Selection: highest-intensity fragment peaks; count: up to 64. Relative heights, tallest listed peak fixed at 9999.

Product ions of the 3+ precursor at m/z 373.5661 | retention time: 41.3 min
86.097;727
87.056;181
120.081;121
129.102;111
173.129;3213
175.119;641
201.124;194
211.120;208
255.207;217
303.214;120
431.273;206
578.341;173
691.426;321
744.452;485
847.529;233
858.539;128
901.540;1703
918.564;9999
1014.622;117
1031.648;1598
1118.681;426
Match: SIARLFQKR (0.99)
Modified residues: none; Elemental formula: C50H87N17O12; Theoretical neutral mass: 1117.6720 Da; Precursor error: +4.0 ppm; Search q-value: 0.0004; Source protein: Dolichyl pyrophosphate Glc1Man9GlcNAc2 alpha-1,3-glucosyltransferase (ALG8, Q9BVK2); Organism: Homo sapiens; Order not fixed by the main ion series: none
Ion assignments:
86.097;727 Imm-L/I
87.056;181 ?
120.081;121 Imm-F
129.102;111 ?
173.129;3213 a(2)
175.119;641 y(1)
201.124;194 b(2)
211.120;208 ?
255.207;217 ?
303.214;120 y(2)
431.273;206 y(3)
578.341;173 y(4)
691.426;321 y(5)
744.452;485 ?
847.529;233 y(6)
858.539;128 ?
901.540;1703 y(7)-NH3
918.564;9999 y(7)
1014.622;117 y(8)-NH3
1031.648;1598 y(8)
1118.681;426 precursor

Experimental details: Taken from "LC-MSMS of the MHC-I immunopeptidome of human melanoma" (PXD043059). Source organism: Homo sapiens. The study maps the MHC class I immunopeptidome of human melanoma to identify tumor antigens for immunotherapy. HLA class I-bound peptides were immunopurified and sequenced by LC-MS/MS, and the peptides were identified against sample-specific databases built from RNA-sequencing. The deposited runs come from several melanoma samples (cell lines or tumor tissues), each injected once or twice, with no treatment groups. Conditions of this sample: extract: MHC class I immunoprecipitated peptides. Digestion enzyme: none used. The experiment used orbitrap as its mass spectrometer.